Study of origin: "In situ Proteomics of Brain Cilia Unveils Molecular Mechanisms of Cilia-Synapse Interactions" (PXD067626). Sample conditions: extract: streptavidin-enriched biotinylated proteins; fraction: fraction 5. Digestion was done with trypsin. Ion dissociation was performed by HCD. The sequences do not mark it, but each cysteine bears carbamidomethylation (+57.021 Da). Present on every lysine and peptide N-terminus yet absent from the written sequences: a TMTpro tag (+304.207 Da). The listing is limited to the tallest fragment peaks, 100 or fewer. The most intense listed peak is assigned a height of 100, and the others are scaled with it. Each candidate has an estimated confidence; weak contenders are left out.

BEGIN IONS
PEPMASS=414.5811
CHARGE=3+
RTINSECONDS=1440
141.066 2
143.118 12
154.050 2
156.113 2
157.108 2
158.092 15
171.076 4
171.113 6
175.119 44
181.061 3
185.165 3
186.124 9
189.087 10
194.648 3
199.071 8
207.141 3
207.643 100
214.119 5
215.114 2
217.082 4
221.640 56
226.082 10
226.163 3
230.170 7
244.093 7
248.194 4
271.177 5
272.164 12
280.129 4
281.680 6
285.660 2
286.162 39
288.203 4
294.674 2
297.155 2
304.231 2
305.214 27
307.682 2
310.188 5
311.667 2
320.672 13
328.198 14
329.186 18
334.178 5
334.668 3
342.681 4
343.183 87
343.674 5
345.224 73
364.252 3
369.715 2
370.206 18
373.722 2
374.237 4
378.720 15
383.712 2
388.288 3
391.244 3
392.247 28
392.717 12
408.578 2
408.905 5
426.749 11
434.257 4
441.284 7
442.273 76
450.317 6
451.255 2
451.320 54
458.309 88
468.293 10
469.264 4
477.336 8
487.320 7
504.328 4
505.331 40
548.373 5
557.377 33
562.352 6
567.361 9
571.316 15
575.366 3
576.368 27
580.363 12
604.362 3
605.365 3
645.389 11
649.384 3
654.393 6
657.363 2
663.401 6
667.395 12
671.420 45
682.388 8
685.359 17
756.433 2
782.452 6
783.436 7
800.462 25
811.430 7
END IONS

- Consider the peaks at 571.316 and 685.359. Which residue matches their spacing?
  The residue matching the gap of 114.043 is asparagine (N), residue mass 114.043.

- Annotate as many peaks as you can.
  y1 175.119; y2 288.203; y3 345.224; y4 458.309; y5 557.377; y6 671.420; y7 800.462; b1 442.273; b1^2 221.640; b2 571.316; b2^2 286.162; b3 685.359; b3^2 343.183; b4^2 392.717; y1-H2O 157.108; y1-NH3 158.092; y2-NH3 271.177; y3-NH3 328.198; y4-NH3 441.284; y6-NH3 654.393; y7-H2O 782.452; y7-NH3 783.436; b3-H2O^2 334.178; b3-NH3^2 334.668; b4-H2O^2 383.712; a3 657.363; precursor-H2O^3 408.578; precursor-NH3^3 408.905; internal IG-CO 143.118; internal IG 171.113; internal NV-CO 186.124; internal NV 214.119; internal EN-H2O 226.082; internal EN 244.093; tag ion 305.214

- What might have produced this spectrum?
  HENVIGIR
Confidence: confident, 99%